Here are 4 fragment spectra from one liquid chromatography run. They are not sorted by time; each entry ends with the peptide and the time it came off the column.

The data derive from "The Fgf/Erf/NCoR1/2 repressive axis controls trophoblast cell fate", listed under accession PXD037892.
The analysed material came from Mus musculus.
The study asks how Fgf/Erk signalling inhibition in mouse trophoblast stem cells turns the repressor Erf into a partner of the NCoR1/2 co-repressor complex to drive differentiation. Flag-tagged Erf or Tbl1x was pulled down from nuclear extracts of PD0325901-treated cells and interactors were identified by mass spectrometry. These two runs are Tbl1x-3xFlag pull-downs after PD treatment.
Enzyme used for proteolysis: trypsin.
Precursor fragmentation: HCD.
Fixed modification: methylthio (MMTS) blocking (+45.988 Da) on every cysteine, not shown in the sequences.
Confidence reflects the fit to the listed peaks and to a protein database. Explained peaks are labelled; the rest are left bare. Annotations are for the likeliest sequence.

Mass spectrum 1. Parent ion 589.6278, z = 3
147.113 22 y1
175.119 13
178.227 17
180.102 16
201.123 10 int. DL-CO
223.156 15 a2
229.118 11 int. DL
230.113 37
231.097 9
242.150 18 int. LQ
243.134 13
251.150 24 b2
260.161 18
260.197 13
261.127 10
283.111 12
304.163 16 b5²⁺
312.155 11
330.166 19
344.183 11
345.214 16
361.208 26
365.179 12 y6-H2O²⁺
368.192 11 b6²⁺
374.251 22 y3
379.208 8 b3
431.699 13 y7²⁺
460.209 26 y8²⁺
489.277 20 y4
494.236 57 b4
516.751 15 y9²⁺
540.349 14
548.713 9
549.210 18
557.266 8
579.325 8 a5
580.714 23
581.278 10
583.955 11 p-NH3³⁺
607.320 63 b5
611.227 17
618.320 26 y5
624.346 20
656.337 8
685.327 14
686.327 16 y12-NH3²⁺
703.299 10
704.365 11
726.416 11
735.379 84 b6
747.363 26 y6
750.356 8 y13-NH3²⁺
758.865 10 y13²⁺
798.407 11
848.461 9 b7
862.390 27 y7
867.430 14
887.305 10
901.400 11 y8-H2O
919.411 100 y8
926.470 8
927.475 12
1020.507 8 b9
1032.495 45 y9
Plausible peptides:
1) HLQDLQLGDEEDARK, probability 0.99
RT (min): 61.4

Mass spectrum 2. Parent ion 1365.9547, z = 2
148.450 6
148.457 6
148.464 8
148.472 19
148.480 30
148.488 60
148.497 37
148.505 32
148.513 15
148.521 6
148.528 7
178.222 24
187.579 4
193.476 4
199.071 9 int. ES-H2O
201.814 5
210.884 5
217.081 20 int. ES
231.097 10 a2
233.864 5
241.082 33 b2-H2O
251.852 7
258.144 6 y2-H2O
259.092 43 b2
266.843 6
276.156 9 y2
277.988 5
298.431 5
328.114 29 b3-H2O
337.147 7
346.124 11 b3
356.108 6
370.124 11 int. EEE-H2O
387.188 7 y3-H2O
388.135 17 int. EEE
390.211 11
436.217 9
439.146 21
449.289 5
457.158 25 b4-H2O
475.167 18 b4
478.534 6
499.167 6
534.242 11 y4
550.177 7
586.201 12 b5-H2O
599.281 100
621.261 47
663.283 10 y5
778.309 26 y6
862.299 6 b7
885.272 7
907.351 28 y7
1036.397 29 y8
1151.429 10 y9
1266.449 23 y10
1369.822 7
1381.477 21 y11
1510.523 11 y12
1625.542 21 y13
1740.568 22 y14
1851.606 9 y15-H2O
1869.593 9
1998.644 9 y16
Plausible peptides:
1) EESEEEEEDDEDDDEEDEEEEK, probability 0.99
RT (min): 54.6

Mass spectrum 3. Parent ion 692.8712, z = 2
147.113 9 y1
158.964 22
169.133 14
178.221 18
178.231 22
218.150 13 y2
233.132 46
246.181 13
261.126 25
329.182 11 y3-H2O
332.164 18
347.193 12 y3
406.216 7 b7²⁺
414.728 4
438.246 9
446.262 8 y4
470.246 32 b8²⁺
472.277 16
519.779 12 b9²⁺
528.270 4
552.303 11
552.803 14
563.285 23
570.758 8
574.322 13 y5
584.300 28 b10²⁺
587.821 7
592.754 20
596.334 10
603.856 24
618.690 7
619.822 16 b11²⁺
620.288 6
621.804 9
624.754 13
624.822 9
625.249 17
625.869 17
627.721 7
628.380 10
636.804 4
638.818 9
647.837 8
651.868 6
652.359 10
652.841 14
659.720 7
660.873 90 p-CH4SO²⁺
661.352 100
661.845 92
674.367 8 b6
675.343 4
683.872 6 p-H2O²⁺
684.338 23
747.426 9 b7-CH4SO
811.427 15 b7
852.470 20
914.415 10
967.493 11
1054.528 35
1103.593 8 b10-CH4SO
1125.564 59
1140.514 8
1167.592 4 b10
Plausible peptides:
1) RTGM[+15.9949]VIHQVEAK, probability 0.99
Probably co-isolated: M[+15.9949]IASDSHRPEVK [z=2] - 246.181 = y2; 261.126 = b2; 332.164 = b3; 472.277 = y4; 628.380 = y5; 852.470 = y7; 914.415 = b8; 967.493 = y8; 1054.528 = y9; 1125.564 = y10; 1140.514 = b10
RT (min): 22.1

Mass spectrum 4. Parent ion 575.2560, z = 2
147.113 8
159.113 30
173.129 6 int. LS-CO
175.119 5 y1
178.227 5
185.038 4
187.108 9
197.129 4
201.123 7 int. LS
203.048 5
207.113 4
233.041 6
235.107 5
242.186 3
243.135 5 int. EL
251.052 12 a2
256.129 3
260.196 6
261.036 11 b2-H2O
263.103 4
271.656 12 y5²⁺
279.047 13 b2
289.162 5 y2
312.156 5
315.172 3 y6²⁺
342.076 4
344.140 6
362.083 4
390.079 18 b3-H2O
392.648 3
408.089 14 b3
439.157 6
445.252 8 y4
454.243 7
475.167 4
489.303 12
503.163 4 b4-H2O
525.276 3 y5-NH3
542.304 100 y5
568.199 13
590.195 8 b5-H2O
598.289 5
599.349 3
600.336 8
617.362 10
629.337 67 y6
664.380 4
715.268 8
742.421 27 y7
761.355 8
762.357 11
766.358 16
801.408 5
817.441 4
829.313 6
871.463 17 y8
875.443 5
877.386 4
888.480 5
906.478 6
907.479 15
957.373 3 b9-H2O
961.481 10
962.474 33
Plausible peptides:
1) ECELSPGVNR, probability 0.99
RT (min): 80.1